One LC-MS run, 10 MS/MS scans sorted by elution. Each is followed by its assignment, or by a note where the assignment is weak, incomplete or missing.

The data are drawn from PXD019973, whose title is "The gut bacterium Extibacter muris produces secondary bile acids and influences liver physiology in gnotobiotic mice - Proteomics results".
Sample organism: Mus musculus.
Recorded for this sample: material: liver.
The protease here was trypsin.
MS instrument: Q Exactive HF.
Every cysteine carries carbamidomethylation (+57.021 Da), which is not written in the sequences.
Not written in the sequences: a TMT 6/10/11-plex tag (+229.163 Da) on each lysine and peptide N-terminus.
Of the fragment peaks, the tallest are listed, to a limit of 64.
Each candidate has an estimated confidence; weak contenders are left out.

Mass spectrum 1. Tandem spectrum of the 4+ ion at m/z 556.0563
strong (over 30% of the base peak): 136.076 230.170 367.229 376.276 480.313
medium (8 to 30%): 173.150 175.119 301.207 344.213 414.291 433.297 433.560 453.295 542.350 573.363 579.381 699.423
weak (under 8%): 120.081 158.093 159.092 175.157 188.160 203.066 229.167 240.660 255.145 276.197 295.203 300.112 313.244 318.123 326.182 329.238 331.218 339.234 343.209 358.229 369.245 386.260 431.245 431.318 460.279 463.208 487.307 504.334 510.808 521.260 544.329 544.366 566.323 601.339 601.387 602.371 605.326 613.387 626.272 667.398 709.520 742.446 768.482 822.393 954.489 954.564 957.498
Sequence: HLVYESDQN[+0.9840]KDGK, probability 98%
Explained peaks: 136.076 -> immonium Y, 230.170 -> cleaved tag, 240.660 -> b2^2, 339.234 -> a1, 367.229 -> b1, 376.276 -> y1, 433.297 -> y2, 453.295 -> y4^2, 480.313 -> b2, 510.808 -> y5^2, 566.323 -> y6-NH3^2, 579.381 -> b3, 742.446 -> b4

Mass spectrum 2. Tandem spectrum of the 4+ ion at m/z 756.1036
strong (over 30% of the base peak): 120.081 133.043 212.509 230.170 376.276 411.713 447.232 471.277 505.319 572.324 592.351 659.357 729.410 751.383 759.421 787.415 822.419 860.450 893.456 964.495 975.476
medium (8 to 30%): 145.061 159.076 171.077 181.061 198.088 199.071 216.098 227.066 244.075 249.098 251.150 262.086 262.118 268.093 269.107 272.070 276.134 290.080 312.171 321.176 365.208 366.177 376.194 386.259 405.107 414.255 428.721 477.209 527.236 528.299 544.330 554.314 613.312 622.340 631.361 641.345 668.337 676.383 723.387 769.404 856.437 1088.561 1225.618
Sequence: PSGTSQCEDGSAGGFQHLDMHSEK at M+1, probability 98%
Explained peaks: 120.081 -> immonium F, 133.043 -> immonium C(cam), 145.061 -> int. SG, 159.076 -> int. GT, 198.088 -> int. SQ-H2O, 216.098 -> int. SQ, 230.170 -> cleaved tag, 251.150 -> int. HL, 262.086 -> int. CE-CO, 262.118 -> int. GGF, 269.107 -> int. MH, 272.070 -> int. CE-H2O, 276.134 -> int. FQ, 290.080 -> int. CE, 365.208 -> y4^2, 366.177 -> int. HLD, 376.276 -> y1, 386.259 -> a2, 405.107 -> int. CED, 414.255 -> b2, 471.277 -> b3, 505.319 -> y2, 544.330 -> a4, 554.314 -> b4-H2O, 572.324 -> b4, 592.351 -> y3, 613.312 -> y8^2, 631.361 -> a5, 641.345 -> b5-H2O, 659.357 -> b5, 668.337 -> y9-H2O^2, 729.410 -> y4, 759.421 -> a6, 769.404 -> b6-H2O, 787.415 -> b6, 860.450 -> y5, 975.476 -> y6, 1088.561 -> y7, 1225.618 -> y8

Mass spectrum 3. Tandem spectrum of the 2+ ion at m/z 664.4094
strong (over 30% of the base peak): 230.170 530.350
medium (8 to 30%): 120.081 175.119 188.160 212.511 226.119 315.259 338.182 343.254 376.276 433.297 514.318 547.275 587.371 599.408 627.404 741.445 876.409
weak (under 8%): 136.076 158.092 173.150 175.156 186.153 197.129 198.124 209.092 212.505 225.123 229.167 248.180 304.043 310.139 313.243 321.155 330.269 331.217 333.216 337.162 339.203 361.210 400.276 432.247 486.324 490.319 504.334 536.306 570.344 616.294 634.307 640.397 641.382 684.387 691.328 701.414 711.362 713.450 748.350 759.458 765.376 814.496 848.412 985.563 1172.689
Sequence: IGNLNPNK, probability 99%
Explained peaks: 230.170 -> cleaved tag, 315.259 -> a1, 343.254 -> b1, 376.276 -> y1, 400.276 -> b2, 486.324 -> a3, 490.319 -> y2, 514.318 -> b3, 570.344 -> y3-NH3, 587.371 -> y3, 599.408 -> a4, 627.404 -> b4, 684.387 -> y4-NH3, 701.414 -> y4, 713.450 -> a5, 741.445 -> b5, 814.496 -> y5, 985.563 -> y7

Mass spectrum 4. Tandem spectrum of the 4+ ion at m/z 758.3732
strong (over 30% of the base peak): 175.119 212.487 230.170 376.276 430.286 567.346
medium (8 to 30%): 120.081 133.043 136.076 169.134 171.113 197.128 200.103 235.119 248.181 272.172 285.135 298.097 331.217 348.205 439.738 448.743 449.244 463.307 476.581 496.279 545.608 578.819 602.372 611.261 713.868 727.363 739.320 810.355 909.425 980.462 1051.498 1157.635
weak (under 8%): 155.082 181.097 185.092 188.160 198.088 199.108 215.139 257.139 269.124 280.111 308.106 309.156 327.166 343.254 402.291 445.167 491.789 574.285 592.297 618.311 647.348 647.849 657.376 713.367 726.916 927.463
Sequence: TVHQNSIFHCPTQAQAAVAQCFER at M+1, probability 98%
Explained peaks: 120.081 -> immonium F, 133.043 -> immonium C(cam), 175.119 -> y1, 230.170 -> cleaved tag, 309.156 -> int. PTQ-H2O, 327.166 -> int. PTQ, 331.217 -> b1, 348.205 -> b4^2, 402.291 -> a2, 430.286 -> b2, 439.738 -> b6-H2O^2, 445.167 -> int. FHC, 448.743 -> b6^2, 449.244 -> b6^2 13C, 496.279 -> b7-H2O^2, 567.346 -> b3, 578.819 -> b8^2, 611.261 -> y4, 647.348 -> b9^2, 647.849 -> b9^2 13C, 727.363 -> b10^2, 739.320 -> y5, 810.355 -> y6, 909.425 -> y7, 980.462 -> y8, 1051.498 -> y9

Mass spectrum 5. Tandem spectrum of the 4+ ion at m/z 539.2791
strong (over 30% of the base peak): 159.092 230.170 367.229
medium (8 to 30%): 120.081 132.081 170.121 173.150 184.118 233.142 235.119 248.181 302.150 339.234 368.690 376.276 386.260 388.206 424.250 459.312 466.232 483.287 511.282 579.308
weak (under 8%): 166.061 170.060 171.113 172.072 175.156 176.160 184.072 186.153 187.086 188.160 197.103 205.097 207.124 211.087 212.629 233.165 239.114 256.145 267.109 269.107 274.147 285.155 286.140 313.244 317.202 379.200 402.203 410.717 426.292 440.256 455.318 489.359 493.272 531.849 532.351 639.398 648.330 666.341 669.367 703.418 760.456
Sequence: HGSWGSGLDMHTKPW, probability 60%
Explained peaks: 159.092 -> immonium W, 184.118 -> b1^2, 187.086 -> y1-H2O, 205.097 -> y1, 212.629 -> b2^2, 230.170 -> cleaved tag, 256.145 -> b3^2, 286.140 -> int. GLD, 302.150 -> y2, 339.234 -> a1, 367.229 -> b1, 368.690 -> b5-H2O^2, 424.250 -> b2, 440.256 -> y5-H2O^2, 483.287 -> a3, 493.272 -> b3-H2O, 511.282 -> b3, 760.456 -> y4

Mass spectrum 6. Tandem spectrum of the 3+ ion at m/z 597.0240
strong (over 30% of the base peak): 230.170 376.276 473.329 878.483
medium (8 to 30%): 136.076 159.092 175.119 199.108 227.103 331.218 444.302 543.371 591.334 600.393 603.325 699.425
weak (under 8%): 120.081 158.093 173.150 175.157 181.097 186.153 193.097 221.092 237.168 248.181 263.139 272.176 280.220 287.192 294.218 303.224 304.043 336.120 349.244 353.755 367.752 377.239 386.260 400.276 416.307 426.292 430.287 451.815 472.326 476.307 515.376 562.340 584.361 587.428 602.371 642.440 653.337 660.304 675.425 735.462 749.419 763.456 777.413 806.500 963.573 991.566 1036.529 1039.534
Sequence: TLVGYDLVPEPK, probability 99%
Explained peaks: 136.076 -> immonium Y, 193.097 -> int. GY-CO, 199.108 -> int. PE-CO, 221.092 -> int. GY, 227.103 -> int. PE, 230.170 -> cleaved tag, 237.168 -> y2^2, 303.224 -> a1, 331.218 -> b1, 336.120 -> int. GYD, 376.276 -> y1, 416.307 -> a2, 426.292 -> b2-H2O, 444.302 -> b2, 473.329 -> y2, 515.376 -> a3, 543.371 -> b3, 584.361 -> y3-H2O, 600.393 -> b4, 602.371 -> y3, 699.425 -> y4, 735.462 -> a5, 763.456 -> b5, 878.483 -> b6, 963.573 -> a7, 991.566 -> b7

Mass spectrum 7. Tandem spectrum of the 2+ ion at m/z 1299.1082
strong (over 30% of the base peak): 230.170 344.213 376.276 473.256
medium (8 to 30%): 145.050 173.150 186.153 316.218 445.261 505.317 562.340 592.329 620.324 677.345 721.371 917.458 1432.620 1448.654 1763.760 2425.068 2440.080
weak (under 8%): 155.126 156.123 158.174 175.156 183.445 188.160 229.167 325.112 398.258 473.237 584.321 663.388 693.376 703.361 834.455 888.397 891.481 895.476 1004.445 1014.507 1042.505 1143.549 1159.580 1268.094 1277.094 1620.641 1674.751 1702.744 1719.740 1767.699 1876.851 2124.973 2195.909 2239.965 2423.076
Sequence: NEFTLGEECELETMTGEK + a sodium ion in place of a proton (+21.982 Da) (site open), probability 90%
Explained peaks: 230.170 -> cleaved tag, 316.218 -> a1, 344.213 -> b1, 376.276 -> y1, 445.261 -> a2, 473.256 -> b2, 505.317 -> y2, 562.340 -> y3, 592.329 -> a3, 620.324 -> b3, 663.388 -> y4, 693.376 -> a4, 703.361 -> b4-H2O, 721.371 -> b4, 834.455 -> b5, 891.481 -> b6, 895.476 -> y6, 1159.580 -> y8, 1448.654 -> y10, 1674.751 -> a12, 1702.744 -> b12, 1763.760 -> y13, 1876.851 -> y14, 2124.973 -> y16

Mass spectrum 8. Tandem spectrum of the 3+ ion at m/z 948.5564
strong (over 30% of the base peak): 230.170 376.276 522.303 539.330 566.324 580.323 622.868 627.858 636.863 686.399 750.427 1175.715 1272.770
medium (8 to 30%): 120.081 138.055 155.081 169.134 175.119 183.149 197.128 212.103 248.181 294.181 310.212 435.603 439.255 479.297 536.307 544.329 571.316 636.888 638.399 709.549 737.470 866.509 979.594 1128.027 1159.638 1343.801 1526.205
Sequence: DKEGPSSIVQAPPVLEVVPPLGR at M+1, probability 99%
Explained peaks: 155.081 -> int. GP, 169.134 -> int. PV-CO, 175.119 -> y1, 197.128 -> int. PV, 230.170 -> cleaved tag, 294.181 -> int. PPV, 310.212 -> int. PVL, 439.255 -> int. PVLE, 522.303 -> y5-NH3, 536.307 -> int. PPVLE, 539.330 -> y5, 544.329 -> int. KEG, 571.316 -> b7-H2O^2, 580.323 -> b7^2, 627.858 -> b8-H2O^2, 636.863 -> b8^2, 636.888 -> y12^2, 638.399 -> y6, 686.399 -> b9^2, 737.470 -> y7, 750.427 -> b10^2, 866.509 -> y8, 979.594 -> y9, 1159.638 -> b7, 1175.715 -> y11, 1272.770 -> y12, 1343.801 -> y13

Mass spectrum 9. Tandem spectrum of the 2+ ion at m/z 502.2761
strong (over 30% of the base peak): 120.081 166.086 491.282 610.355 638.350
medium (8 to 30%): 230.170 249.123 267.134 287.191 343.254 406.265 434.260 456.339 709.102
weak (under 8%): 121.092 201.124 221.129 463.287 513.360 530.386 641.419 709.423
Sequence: GFGFVTF, probability 99%
Explained peaks: 120.081 -> immonium F, 166.086 -> y1, 201.124 -> int. VT, 230.170 -> cleaved tag, 249.123 -> y2-H2O, 267.134 -> y2, 287.191 -> b1, 406.265 -> a2, 434.260 -> b2, 463.287 -> a3, 491.282 -> b3, 610.355 -> a4, 638.350 -> b4

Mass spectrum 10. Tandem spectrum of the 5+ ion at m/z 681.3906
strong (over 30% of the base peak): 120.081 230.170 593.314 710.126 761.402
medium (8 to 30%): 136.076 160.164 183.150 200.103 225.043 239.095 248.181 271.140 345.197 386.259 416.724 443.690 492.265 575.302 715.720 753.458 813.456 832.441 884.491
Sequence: DFTPAAQAAFQKVVAGVATALAHKYH at M+3, probability 90%
Explained peaks: 120.081 -> immonium F, 136.076 -> immonium Y, 200.103 -> int. AQ, 230.170 -> cleaved tag, 271.140 -> int. AAQ, 345.197 -> b1, 492.265 -> b2, 575.302 -> b3-H2O, 593.314 -> b3, 761.402 -> b5, 813.456 -> y4, 832.441 -> b6, 884.491 -> y5